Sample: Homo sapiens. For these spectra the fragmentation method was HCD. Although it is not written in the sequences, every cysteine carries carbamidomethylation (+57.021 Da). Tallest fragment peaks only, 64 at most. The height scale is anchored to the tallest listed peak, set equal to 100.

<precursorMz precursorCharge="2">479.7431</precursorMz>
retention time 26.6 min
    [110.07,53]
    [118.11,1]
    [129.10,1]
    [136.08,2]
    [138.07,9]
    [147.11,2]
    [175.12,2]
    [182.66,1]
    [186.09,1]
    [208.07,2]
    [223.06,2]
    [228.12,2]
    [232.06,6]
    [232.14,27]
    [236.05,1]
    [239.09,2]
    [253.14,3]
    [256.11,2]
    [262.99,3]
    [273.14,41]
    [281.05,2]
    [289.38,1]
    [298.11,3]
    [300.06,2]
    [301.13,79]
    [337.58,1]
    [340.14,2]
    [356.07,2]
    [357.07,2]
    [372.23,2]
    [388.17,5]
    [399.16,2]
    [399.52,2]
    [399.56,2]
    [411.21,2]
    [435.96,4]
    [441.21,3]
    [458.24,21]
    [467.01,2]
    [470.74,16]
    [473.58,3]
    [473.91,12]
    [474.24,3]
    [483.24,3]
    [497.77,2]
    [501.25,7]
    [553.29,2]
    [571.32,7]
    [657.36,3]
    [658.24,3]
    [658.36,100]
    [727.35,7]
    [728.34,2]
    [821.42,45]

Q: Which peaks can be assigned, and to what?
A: y1 +R 175.12; y2 +G 232.14; y4 +PE 458.24; y5 +L 571.32; y6 +S 658.36; y7 +Y 821.42; b2 +HY 301.13; b3 +S 388.17; b4 +L 501.25; b6 +PE 727.35; y4-NH3 441.21; b4-H2O 483.24; a2 273.14; parent-H2O++ 470.74; immonium H 110.07; immonium Y 136.08

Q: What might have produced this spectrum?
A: HYSLPEGR (0.99)